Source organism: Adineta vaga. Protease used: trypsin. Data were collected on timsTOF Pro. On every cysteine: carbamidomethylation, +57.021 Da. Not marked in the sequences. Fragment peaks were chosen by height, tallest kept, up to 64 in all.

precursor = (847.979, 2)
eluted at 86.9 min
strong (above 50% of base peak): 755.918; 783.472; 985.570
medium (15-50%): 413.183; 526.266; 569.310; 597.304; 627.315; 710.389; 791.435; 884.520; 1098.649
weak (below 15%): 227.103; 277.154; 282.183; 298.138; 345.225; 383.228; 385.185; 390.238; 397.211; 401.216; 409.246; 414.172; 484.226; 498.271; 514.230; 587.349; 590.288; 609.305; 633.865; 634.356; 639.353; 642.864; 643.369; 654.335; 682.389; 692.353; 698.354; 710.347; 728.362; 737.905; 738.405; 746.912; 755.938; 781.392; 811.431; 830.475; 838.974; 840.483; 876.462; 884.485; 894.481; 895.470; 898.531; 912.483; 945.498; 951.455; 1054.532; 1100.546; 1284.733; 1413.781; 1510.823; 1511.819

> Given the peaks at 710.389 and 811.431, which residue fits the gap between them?
Here the gap is 101.042, a match for threonine (T) with its residue mass of 101.048.

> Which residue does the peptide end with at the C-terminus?
R, arginine.

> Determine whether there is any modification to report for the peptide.
No modifications to list.

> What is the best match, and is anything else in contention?
1. IAPEWITTPVEILGR (99%)

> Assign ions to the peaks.
227.10 internal PE; 282.18 b3; 298.14 internal APE; 345.23 y3; 401.22 internal WIT; 413.18 internal PEW; 526.27 internal PEWI; 569.31 a5; 587.35 y5; 597.30 b5; 627.32 internal PEWIT; 633.87 y11-H2O++; 634.36 y11-NH3++; 642.86 y11++; 643.37 y11++ isotope; 682.39 a6; 710.39 b6; 728.36 internal PEWITT; 746.91 y13-H2O++; 755.92 y13++; 783.47 y7; 791.44 y14++; 811.43 b7; 838.97 parent-H2O++; 884.49 a8; 884.52 y8; 894.48 b8-H2O; 912.48 b8; 985.57 y9; 1098.65 y10; 1284.73 y11; 1413.78 y12; 1510.82 y13; 1511.82 y13 isotope

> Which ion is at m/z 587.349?
The peak at m/z 587.349 comes from y5, that is, the last 5 residues (EILGR), charge 1+.

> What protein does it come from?
Protein HTATIP2 (JYZ213_LOCUS4883, A0A813SBS8, Adineta steineri), residues 182 to 196; the same sequence is also encoded elsewhere (other genes: 2).

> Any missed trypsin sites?
Count: 0.

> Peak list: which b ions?
b3, b5, b6, b7 and b8.